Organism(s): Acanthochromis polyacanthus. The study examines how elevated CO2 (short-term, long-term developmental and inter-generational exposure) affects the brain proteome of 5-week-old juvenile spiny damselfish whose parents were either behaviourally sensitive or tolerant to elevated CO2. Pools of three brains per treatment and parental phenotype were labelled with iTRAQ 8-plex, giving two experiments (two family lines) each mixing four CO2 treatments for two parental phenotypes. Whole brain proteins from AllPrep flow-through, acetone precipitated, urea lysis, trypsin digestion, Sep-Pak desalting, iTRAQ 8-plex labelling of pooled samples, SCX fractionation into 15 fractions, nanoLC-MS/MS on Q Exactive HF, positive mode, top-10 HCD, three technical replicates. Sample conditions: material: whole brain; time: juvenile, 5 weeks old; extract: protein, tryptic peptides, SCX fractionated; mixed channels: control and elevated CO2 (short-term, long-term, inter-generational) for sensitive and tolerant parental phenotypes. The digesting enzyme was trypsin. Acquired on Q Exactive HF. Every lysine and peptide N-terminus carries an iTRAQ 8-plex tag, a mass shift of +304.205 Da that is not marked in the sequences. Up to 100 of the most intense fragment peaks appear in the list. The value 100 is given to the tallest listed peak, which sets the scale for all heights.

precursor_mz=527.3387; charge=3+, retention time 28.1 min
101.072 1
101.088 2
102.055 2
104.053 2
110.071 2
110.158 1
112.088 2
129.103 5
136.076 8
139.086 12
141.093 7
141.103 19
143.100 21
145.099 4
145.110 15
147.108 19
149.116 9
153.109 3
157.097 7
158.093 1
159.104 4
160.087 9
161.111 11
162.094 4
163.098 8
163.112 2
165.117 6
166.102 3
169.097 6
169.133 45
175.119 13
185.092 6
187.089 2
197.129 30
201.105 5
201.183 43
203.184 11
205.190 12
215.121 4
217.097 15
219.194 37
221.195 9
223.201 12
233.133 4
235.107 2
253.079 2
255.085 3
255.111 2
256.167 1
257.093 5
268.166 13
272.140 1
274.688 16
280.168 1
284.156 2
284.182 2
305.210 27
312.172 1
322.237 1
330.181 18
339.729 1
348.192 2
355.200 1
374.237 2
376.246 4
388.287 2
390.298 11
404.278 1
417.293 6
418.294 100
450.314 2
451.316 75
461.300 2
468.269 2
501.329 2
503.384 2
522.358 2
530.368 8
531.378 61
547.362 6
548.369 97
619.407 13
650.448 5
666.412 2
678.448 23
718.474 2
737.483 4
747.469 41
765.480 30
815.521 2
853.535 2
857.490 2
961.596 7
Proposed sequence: IIFSPVAPK (high)
Modifications: only the fixed ones
Elemental formula: C62[13C]14H126N16[15N]2O17
Calculated monoisotopic mass: 1578.9959 Da
Error: -1.0 ppm
Explained intensity: 64%
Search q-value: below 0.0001
Protein: UDP-N-acetylglucosamine--peptide N-acetylglucosaminyltransferase 110 kDa subunit (A0A3Q1EM85)
Protein positions: 900-908
Neutral mass: 1578.994 Da
Labelled peaks: 451.316 y1, 548.369 y2, 274.688 y2++, 619.407 y3, 718.474 y4, 815.521 y5, 418.294 b1, 531.378 b2, 678.448 b3, 765.480 b4, 961.596 b6, 747.469 b4-H2O, 390.298 a1, 503.384 a2, 650.448 a3, 737.483 a4, 141.103 internal AP-CO, 157.097 internal SP-CO, 169.097 internal AP, 169.133 internal PV-CO, 185.092 internal SP, 197.129 internal PV, 217.097 internal FS-H2O, 235.107 internal FS, 268.166 internal PVA, 330.181 internal IFS-H2O, 348.192 internal IFS, 305.210 whole tag